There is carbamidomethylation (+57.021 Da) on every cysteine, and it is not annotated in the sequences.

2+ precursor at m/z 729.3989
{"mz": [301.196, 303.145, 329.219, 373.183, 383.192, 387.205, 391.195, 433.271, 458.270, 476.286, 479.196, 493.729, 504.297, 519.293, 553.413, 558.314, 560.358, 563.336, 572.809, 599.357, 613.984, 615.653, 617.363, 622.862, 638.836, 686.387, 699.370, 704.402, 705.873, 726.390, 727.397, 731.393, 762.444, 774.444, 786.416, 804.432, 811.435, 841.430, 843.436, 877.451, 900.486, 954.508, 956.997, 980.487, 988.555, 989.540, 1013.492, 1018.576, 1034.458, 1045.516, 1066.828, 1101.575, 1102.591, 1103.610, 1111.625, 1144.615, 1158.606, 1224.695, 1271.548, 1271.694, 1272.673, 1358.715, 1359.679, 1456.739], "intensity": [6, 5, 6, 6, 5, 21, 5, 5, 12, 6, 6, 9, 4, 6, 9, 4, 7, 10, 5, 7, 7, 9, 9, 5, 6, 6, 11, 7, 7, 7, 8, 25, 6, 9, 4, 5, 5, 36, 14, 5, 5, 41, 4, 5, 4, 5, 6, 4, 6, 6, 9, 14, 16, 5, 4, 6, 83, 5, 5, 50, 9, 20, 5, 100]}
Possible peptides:
- VSIGFLDYK(+86.04)TTK (prob. 80%)
- VSIGFLDYKTTK(+86.04) (prob. 5%)
These differ only in where the modification sits.
From protein: Beta-galactosidase-1-like protein 2 (Glb1l2, Q3UPY5)
Taxon: Mus musculus
Precursor neutral mass: 1456.783 Da
Identified fragments for the first candidate: y9 at 1158.606, y10 at 1271.694, y7 at 954.508, y6 at 841.430, y11 at 1358.715, y8 at 1101.575, y4 at 563.336, b6 at 617.363, b6-H2O at 599.357, b8-H2O at 877.451

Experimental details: The sample originates from Mus musculus. Sample conditions: material: kidney. Enzymatic digestion was performed using trypsin. MS/MS acquired on timsTOF Pro. These are deconvoluted peaks, so an ion of higher charge, the precursor included, can appear at its 1+ m/z.